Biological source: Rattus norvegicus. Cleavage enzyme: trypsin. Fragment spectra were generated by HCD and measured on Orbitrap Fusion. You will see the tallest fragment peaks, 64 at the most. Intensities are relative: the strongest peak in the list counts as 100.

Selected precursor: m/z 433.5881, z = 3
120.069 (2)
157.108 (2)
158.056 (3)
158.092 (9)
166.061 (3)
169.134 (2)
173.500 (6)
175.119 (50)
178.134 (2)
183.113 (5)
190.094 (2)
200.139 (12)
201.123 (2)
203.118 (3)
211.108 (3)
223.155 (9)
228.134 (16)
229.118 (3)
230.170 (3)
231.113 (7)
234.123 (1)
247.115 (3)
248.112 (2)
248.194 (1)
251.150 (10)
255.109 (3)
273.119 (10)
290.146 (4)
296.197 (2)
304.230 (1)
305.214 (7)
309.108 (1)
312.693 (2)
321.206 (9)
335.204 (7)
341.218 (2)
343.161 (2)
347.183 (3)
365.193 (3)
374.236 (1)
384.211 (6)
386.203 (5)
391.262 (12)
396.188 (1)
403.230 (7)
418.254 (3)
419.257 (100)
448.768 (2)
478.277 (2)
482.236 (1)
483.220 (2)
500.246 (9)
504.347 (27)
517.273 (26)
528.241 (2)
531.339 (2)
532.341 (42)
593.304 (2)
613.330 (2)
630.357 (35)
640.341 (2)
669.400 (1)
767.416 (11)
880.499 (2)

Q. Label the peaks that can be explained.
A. 175.119 is y1+ +R, 290.146 is y2+ +D, 403.230 is y3+ +L, 517.273 is y4+ +N, 630.357 is y5+ +L, 767.416 is y6+ +H, 384.211 is y6++, 880.499 is y7+ +I, 419.257 is b1+ +(tmtpro)-N, 532.341 is b2+ +I, 669.400 is b3+ +H, 335.204 is b3++, 448.768 is b5++ +LN, 157.108 is y1-H2O+, 158.092 is y1-NH3+, 273.119 is y2-NH3+, 386.203 is y3-NH3+, 500.246 is y4-NH3+, 613.330 is y5-NH3+, 391.262 is a1+, 504.347 is a2+, 200.139 is int LN-CO, 201.123 is int LD-CO, 223.155 is int IH-CO, 228.134 is int LN, 229.118 is int LD, 251.150 is int IH, 341.218 is int LNL, 343.161 is int NLD, 365.193 is int HLN, 478.277 is int IHLN, 305.214 is tag ion

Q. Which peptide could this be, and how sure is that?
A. {"(tmtpro)-NIHLNLDR": "99%"}

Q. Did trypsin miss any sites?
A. No missed cleavages.

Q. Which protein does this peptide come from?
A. RNA-binding protein 8A (Rbm8a, Q27W01), residues 101 to 108.

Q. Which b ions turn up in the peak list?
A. b1, b2, b3 and b5.

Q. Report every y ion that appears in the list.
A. y1, y2, y3, y4, y5, y6 and y7.